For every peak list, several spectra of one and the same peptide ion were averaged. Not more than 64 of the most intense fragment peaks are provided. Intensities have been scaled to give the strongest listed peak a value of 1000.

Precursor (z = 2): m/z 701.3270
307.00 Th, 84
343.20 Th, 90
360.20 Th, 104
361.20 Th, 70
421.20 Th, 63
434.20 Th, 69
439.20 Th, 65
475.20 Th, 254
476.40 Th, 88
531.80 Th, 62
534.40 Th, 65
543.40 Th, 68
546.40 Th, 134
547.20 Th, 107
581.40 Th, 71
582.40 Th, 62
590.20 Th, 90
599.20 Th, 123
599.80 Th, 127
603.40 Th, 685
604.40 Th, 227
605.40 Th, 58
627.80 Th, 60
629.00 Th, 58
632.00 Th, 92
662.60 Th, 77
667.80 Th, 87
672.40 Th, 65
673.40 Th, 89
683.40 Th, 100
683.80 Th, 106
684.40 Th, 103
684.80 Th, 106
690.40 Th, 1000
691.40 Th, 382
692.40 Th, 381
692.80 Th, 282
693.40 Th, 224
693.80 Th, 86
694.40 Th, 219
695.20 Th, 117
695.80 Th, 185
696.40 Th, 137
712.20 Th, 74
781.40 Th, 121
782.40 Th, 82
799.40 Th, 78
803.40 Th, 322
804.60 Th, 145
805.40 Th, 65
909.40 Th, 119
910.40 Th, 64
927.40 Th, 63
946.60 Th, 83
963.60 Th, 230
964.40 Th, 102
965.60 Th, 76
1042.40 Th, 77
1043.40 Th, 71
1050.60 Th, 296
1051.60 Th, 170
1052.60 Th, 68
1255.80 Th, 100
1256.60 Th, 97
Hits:
1. FGFSC(+57.02)LSGADNVK: 0.99
Mods: carbamidomethylation on C5
Intensity explained: 60%
Bond coverage: 10 of 12
Order not shown by the fragments: G2-F3, N11-V12
Peak annotations: 343.20 -> y3-NH3 | 360.20 -> y3 | 421.20 -> b4-H2O | 439.20 -> b4 | 475.20 -> y4 | 476.40 -> y4 isotope | 546.40 -> y5 | 581.40 -> b5-H2O | 599.20 -> b5 | 603.40 -> y6 | 604.40 -> y6 isotope | 627.80 -> y12++ | 672.40 -> y7-H2O | 673.40 -> y7-NH3 | 684.40 -> a6 | 690.40 -> y7 | 691.40 -> y7 isotope | 712.20 -> b6 | 781.40 -> b7-H2O | 799.40 -> b7 | 803.40 -> y8 | 804.60 -> y8 isotope | 909.40 -> b9-H2O | 910.40 -> b9-H2O isotope | 927.40 -> b9 | 963.60 -> y9 | 964.40 -> y9 isotope | 1042.40 -> b10 | 1050.60 -> y10 | 1051.60 -> y10 isotope | 1255.80 -> b12

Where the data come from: The biological material was derived from Danio rerio. Frag. method: CID. MS2 resolution: low (0.5 m/z tolerance).